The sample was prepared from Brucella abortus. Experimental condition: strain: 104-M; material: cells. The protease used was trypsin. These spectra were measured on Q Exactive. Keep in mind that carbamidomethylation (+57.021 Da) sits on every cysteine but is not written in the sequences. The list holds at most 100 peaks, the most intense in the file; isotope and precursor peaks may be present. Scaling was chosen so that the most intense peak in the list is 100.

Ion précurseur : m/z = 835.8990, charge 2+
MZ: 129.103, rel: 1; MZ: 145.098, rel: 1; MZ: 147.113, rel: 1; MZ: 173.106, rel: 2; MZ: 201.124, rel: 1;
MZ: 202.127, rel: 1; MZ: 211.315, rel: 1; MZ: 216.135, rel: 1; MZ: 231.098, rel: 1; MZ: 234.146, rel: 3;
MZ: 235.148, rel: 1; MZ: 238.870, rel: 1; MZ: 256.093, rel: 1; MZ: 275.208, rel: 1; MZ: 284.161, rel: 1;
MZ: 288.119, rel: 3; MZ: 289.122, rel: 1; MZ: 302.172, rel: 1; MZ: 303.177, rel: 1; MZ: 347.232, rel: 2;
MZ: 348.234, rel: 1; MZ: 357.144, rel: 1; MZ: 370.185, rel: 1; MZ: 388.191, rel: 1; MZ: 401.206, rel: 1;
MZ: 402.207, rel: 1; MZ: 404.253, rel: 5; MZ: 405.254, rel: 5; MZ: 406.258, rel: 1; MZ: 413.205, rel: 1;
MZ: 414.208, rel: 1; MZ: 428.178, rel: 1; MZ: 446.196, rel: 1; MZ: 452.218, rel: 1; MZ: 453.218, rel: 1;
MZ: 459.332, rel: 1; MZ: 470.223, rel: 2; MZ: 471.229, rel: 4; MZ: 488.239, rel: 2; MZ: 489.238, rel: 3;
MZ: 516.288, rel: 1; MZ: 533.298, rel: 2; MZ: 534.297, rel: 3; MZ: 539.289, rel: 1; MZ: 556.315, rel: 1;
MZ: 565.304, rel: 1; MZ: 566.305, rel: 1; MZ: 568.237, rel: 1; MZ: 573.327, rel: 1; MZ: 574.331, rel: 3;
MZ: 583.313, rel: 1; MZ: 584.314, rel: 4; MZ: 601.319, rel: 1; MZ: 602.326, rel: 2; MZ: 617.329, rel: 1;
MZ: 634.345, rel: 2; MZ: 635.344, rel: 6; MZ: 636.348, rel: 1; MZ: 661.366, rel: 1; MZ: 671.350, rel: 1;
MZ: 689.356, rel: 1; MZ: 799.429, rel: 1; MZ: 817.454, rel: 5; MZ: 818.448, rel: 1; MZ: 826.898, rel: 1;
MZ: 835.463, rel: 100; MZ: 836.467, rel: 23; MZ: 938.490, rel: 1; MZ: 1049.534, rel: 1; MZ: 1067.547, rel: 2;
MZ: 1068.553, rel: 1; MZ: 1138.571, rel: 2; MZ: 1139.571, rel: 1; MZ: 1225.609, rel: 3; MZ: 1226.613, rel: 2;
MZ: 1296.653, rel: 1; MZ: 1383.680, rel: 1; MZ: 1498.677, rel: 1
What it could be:
- TADSASAESNYDALKK, probability 99%
Modified residues: none | Chemical formula: C69H111N19O29 | Theoretical neutral mass: 1669.7795 Da | Intensity explained: 10% | Bond coverage: 10 of 15 | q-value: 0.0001 | From protein: Chaperone protein ClpB (clpB, Q57B27) | Species: Brucella abortus | Neutral mass: 1669.783 Da | Order not fixed by the main ion series: T1-A2, S9-D12, A13-L14
Assignments:
129.103 → y1-H2O
145.098 → a2
147.113 → y1
275.208 → y2
288.119 → b3
289.122 → b3 13C
357.144 → b4-H2O
428.178 → b5-H2O
446.196 → b5
459.332 → y4
826.898 → parent-H2O(2+)
938.490 → y8
1049.534 → y9-H2O
1067.547 → y9
1068.553 → y9 13C
1138.571 → y10
1139.571 → y10 13C
1225.609 → y11
1226.613 → y11 13C
1296.653 → y12
1383.680 → y13
1498.677 → y14